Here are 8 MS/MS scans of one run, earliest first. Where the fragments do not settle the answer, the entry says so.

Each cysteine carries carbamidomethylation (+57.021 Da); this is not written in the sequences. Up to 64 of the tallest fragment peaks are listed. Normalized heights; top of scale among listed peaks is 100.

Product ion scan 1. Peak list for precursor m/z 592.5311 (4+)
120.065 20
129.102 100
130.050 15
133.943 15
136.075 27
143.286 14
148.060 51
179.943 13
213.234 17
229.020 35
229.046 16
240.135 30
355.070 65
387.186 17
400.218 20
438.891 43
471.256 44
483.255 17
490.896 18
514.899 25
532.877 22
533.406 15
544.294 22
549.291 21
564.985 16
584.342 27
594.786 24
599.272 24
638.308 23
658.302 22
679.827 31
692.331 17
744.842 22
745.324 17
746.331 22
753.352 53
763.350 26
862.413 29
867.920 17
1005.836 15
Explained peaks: 148.06 is y1 +E, 763.35 is y6, 862.41 is y7 +V, 400.22 is b4, 471.26 is b5 +A, 584.34 is b6 +L, 594.79 is b12^2, 638.31 is b13^2 +S, 753.35 is b15^2 +TE, 130.05 is y1-18, 240.14 is b2-18, 679.83 is b14-18^2, 744.84 is b15-17^2, 387.19 is int EKE
Matches:
  KEAAALGSRGSCSTEVEKETQE (0.90)
Precursor mass error: -2.8 ppm; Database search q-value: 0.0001; Protein's organism: Homo sapiens; Order not shown by the fragments: K1-A4, G7-C12, T14-E15, E17-Q21

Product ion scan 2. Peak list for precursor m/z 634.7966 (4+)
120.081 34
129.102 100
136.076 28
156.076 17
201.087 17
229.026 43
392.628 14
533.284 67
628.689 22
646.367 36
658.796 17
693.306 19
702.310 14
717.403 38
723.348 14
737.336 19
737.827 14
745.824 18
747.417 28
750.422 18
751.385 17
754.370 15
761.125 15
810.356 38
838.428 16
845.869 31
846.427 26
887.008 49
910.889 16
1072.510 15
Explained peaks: 533.28 is y4, 646.37 is y5 +L, 717.40 is y6 +A, 658.80 is b11^2, 702.31 is b12^2 +S, 745.82 is b13^2 +S, 810.36 is b14^2 +E, 845.87 is b15^2 +A, 693.31 is b12-18^2
Matches:
  KCDESPSREVQSSEAEALARTW (0.90)
Precursor mass error: -3.4 ppm; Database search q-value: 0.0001; Protein's organism: Homo sapiens; Order not shown by the fragments: K1-Q11, A19-W22

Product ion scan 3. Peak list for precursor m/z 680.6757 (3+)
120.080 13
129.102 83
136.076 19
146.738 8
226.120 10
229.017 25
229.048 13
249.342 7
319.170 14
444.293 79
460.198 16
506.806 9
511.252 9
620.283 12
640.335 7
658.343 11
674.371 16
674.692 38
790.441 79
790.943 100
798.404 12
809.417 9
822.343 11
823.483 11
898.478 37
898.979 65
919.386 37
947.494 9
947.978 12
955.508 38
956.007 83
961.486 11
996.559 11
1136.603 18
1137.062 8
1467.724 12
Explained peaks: 319.17 is y3 +SRG, 620.28 is y5 +WD, 822.34 is y7 +SD, 919.39 is y8 +P, 460.20 is y8^2, 823.48 is b8
Matches:
  KAIPVAQDLNAPSDWDSRG (0.90)
Precursor mass error: -1.0 ppm; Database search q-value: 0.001; Protein's organism: Homo sapiens; Order not shown by the fragments: K1-D8, L9-A11, S13-D14, W15-D16, S17-G19

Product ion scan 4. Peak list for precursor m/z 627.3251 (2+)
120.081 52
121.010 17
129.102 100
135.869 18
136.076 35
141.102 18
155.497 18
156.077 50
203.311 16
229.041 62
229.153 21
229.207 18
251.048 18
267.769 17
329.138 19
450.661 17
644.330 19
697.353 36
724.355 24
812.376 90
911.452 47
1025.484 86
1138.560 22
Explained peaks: 229.15 is y2 +LP, 697.35 is b7, 812.38 is b8 +D, 911.45 is b9 +V, 1025.48 is b10 +N, 1138.56 is b11 +L
Matches:
  KGEGPEVDVNLP (0.90)
Precursor mass error: +4.6 ppm; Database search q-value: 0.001; Protein's organism: Homo sapiens; Order not shown by the fragments: K1-V7

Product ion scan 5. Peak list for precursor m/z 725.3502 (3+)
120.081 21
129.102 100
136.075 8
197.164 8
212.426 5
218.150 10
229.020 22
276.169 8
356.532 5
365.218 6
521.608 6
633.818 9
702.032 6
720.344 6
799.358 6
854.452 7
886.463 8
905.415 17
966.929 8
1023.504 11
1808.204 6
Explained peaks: 218.15 is y2 +KA, 365.22 is y3 +F, 966.93 is y16^2, 886.46 is b7, 633.82 is b10^2 +HQD, 905.42 is b15^2, 120.08 is immonium F
Matches:
  KIEWLESHQDADIEDFKA (0.90)
Precursor mass error: -1.8 ppm; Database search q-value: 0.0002; Protein's organism: Homo sapiens; Order not shown by the fragments: K1-I2, E3-S7, H8-D10, A11-D15, K17-A18

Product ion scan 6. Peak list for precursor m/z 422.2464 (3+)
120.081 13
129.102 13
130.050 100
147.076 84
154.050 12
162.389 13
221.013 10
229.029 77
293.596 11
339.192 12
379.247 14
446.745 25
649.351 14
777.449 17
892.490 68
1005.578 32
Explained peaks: 147.08 is y1 +Q, 379.25 is b3 +KHL, 777.45 is b7, 892.49 is b8 +D, 446.75 is b8^2, 1005.58 is b9 +L, 130.05 is y1-17
Matches:
  KHLLGVEDLLQ (0.99)
Precursor mass error: -1.0 ppm; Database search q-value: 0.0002; Protein's organism: Homo sapiens; Order not shown by the fragments: K1-L3, L4-E7

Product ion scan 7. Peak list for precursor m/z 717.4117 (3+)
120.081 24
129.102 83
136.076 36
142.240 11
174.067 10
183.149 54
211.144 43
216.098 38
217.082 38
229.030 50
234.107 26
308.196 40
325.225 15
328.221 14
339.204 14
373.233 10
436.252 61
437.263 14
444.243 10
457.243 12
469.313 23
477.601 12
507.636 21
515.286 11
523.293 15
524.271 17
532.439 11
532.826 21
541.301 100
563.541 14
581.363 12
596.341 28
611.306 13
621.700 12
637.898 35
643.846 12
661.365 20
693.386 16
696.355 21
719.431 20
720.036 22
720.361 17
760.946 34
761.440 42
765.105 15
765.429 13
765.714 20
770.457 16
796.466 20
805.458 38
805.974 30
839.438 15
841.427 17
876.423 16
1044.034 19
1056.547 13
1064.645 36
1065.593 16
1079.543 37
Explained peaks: 234.11 is y2 +QS, 444.24 is y4 +PL, 541.30 is y5 +P, 469.31 is b4, 1064.65 is b9, 532.83 is b9^2, 581.36 is b10^2 +P, 637.90 is b11^2 +I, 719.43 is b12^2 +Y, 805.46 is b14^2 +TA, 216.10 is y2-18, 217.08 is y2-17, 523.29 is y5-18, 524.27 is y5-17, 696.36 is y7-17, 120.08 is b2-18^2, 760.95 is b13-18^2, 761.44 is b13-17^2, 796.47 is b14-18^2, 183.15 is int LP-28, 211.14 is int LP, 308.20 is int PPL, 325.23 is int VKP, 339.20 is int QLP, 436.25 is int PPLQ, 136.08 is immonium Y
Matches:
  KQLVKPEQLPIYTAPPLQS (0.90)
Precursor mass error: -0.7 ppm; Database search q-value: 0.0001; Protein's organism: Homo sapiens; Order not shown by the fragments: K1-V4, K5-L9, T13-A14, P16-L17, Q18-S19

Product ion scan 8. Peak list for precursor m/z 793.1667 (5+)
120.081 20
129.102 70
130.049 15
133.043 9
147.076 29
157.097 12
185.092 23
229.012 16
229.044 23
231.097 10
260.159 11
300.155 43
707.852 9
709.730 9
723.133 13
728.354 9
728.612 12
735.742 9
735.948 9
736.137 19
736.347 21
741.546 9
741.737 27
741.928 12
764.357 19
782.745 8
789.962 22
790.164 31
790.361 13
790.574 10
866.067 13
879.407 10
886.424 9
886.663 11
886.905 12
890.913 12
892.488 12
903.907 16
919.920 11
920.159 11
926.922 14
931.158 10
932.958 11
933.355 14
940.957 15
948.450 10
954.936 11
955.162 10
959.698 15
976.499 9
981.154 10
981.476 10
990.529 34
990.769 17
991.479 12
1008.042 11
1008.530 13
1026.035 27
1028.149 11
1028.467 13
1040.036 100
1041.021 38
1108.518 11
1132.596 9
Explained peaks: 147.08 is y1 +Q, 260.16 is y2 +L, 933.36 is y7, 1028.15 is y25^3, 1108.52 is b9, 879.41 is b14^2, 130.05 is y1-17, 976.50 is b8-17, 120.08 is immonium F, 133.04 is immonium C(cam)
Matches:
  KLTETCFLDCVKDFTTREVKPEETTCSEHCLQ (0.60)

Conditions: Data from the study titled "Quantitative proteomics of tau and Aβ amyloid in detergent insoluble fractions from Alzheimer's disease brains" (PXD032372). The sample analysed here came from Homo sapiens. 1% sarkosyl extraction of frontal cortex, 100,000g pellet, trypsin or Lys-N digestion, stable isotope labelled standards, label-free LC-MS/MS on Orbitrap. Experimental condition: material: frontal cortex; clinical group: Alzheimer's disease. Proteins were cut into peptides with Lys-N. Instrument: Orbitrap Eclipse, HCD.